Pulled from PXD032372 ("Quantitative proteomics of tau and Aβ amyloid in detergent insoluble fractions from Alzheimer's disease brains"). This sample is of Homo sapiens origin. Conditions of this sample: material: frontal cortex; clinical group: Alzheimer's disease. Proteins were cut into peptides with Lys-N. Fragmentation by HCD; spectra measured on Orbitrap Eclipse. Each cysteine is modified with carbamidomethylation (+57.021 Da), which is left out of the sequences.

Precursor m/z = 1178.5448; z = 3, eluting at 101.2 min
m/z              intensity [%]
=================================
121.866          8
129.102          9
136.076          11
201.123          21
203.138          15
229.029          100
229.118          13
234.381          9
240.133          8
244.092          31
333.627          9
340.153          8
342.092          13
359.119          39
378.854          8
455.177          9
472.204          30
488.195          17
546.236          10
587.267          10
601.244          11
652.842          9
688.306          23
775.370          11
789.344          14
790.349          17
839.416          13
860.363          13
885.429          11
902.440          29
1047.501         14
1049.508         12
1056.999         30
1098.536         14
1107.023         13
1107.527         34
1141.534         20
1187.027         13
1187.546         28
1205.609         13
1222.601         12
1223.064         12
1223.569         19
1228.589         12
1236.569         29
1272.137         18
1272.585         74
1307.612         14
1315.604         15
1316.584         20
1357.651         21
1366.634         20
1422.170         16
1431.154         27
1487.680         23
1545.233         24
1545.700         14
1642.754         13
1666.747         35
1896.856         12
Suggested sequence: KEDDSLTIFGVAERDQGSYTCVASTELDQDLA
Certainty: probable
Mods: only the fixed ones
Elemental formula: C148H233N39O59S
Precursor error: -0.7 ppm
Matched intensity: 28%
Bonds covered: 11 of 31
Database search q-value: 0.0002
Source protein: Neurofascin (NFASC, O94856)
Location: 572-603
Taxon: Homo sapiens
Precursor neutral mass: 3532.613 Da
Order not shown by the fragments: K1-D4, S5-L6, G10-V11, A12-T20, A23-S24, T25-D30, L31-A32
Explained peaks: imm. Y 136.08, y2 203.14, b2-H2O 240.13, internal-DQD 359.12, internal-LDQD 472.20, b4 488.20, b6 688.31, b7 789.34, b8-NH3 885.43, b8 902.44, b19-H2O²⁺ 1047.50, b9 1049.51, b20²⁺ 1107.02, b21²⁺ 1187.03, b11 1205.61, b22²⁺ 1236.57, b24²⁺ 1315.60, y24²⁺ 1316.58